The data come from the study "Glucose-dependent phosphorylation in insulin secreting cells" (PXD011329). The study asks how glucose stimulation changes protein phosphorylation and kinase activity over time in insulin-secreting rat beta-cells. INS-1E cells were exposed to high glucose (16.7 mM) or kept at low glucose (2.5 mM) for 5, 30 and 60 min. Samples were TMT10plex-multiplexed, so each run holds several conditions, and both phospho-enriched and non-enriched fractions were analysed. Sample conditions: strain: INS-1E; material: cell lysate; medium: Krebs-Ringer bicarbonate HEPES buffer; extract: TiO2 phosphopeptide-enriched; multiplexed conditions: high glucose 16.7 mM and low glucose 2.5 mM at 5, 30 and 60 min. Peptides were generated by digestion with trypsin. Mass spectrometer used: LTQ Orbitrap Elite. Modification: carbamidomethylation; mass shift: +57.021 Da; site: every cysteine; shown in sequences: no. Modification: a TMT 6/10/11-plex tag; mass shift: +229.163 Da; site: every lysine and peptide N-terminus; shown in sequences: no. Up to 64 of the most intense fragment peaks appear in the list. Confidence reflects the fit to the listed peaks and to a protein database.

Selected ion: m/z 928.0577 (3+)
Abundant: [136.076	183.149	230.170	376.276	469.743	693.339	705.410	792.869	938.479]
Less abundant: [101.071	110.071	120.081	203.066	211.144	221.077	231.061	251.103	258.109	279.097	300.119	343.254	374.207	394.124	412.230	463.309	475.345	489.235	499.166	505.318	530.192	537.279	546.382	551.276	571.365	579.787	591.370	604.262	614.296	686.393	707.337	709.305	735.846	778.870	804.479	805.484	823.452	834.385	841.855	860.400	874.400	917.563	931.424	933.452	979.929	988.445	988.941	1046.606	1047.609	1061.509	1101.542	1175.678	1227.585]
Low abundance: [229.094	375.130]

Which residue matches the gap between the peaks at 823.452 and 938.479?
The spacing of 115.027 matches aspartate (D), whose residue mass is 115.027.

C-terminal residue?
Serine, i.e. S.

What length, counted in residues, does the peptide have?
Its length is 21 residues.

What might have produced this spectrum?
LLDDHDYGS[Phospho]WGNYNNPLYDDS, probability 99%

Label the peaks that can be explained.
110.071	imm(H)
136.076	imm(Y)
183.149	internal PL-CO
203.066	y2-H2O
211.144	internal PL
221.077	y2
229.094	internal NN
230.170	cleaved tag
231.061	internal DD
251.103	internal DY-CO
279.097	internal DY
343.254	b1
374.207	internal PLY
394.124	internal YDD
412.230	b5(2+)
469.743	b6(2+)
489.235	internal PLYD
499.166	y4
551.276	b7(2+)
571.365	b3
579.787	b8(2+)
604.262	internal PLYDD
614.296	b9-H3PO4(2+)
686.393	b4
707.337	b10-H3PO4(2+)
709.305	y6
735.846	b11-H3PO4(2+)
792.869	b12-H3PO4(2+)
823.452	b5
841.855	b12(2+)
874.400	b13-H3PO4(2+)
931.424	b14-H3PO4(2+)
938.479	b6
988.445	b15-H3PO4(2+)
988.941	b15-H3PO4(2+)+i
1101.542	b7
1227.585	b9-H3PO4

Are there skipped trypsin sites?
No, none.

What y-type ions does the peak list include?
y2, y4 and y6.

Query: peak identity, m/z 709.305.
Assignment for m/z 709.305: y6, i.e. the last 6 residues (PLYDDS), charge 1+.

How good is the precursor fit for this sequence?
m/z calculated: 928.0551. Resulting error: +2.8 ppm.